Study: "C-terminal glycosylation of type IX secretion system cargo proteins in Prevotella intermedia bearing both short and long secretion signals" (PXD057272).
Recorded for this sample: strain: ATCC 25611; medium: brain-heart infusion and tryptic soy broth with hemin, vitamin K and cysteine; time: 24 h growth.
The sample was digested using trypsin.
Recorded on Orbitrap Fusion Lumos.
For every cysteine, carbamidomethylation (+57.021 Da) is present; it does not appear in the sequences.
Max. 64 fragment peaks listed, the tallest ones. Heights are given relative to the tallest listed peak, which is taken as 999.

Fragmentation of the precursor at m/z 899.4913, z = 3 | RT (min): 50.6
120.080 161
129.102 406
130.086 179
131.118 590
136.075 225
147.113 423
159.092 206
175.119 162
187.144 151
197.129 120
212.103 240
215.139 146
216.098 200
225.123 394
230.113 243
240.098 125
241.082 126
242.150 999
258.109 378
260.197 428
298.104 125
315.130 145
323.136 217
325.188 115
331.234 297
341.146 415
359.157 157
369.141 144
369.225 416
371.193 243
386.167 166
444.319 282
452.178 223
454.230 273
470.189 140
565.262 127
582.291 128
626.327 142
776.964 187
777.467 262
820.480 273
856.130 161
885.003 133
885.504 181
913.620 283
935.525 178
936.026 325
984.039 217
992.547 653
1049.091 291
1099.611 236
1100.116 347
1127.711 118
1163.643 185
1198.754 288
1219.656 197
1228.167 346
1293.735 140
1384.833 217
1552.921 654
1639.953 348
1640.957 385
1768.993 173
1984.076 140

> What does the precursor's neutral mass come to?
The neutral mass is 2695.452 Da, from (m/z − 1.00728) × 3.

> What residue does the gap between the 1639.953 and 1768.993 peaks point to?
Observed difference: 129.040. Matching residue: glutamate (E). Residue mass: 129.043.

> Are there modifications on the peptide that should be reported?
No.

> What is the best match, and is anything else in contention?
- IQEGATINTESPAWAVDRLSILALK [0.99]

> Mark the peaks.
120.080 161 ?
129.102 406 y1-H2O
130.086 179 y1-NH3
131.118 590 ?
136.075 225 ?
147.113 423 y1
159.092 206 Imm-W
175.119 162 ?
187.144 151 int TI-CO
197.129 120 int TI-H2O
212.103 240 int GAT-H2O
215.139 146 int TI
216.098 200 int NT
225.123 394 b2-NH3
230.113 243 int GAT
240.098 125 int QE-H2O
241.082 126 ?
242.150 999 b2
258.109 378 int QE
260.197 428 y2
298.104 125 ?
315.130 145 int QEG
323.136 217 ?
325.188 115 ?
331.234 297 y3
341.146 415 ?
359.157 157 int EGAT
369.141 144 ?
369.225 416 ?
371.193 243 b3
386.167 166 int QEGA
444.319 282 y4
452.178 223 ?
454.230 273 ?
470.189 140 ?
565.262 127 ?
582.291 128 b6-H2O
626.327 142 ?
776.964 187 y14++
777.467 262 y14++ M+1
820.480 273 y15++
856.130 161 ?
885.003 133 y16++
885.504 181 y16++ M+1
913.620 283 y8
935.525 178 y17++
936.026 325 y17++ M+1
984.039 217 y18-NH3++
992.547 653 y18++
1049.091 291 y19++
1099.611 236 y20++
1100.116 347 y20++ M+1
1127.711 118 y10
1163.643 185 y22++
1198.754 288 y11
1219.656 197 y23-NH3++
1228.167 346 y23++
1293.735 140 ?
1384.833 217 y12
1552.921 654 y14
1639.953 348 y15
1640.957 385 y15 M+1
1768.993 173 y16
1984.076 140 y18

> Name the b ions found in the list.
b2 and b3.

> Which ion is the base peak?
At m/z 242.150 the ion is b2, which denotes the first 2 residues (IQ), charge 1+.

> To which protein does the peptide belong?
DUF4254 domain-containing protein (CTI18_03065, A0A0S3UKA2), residues 102 to 126 (other genes whose proteins hold it: 1).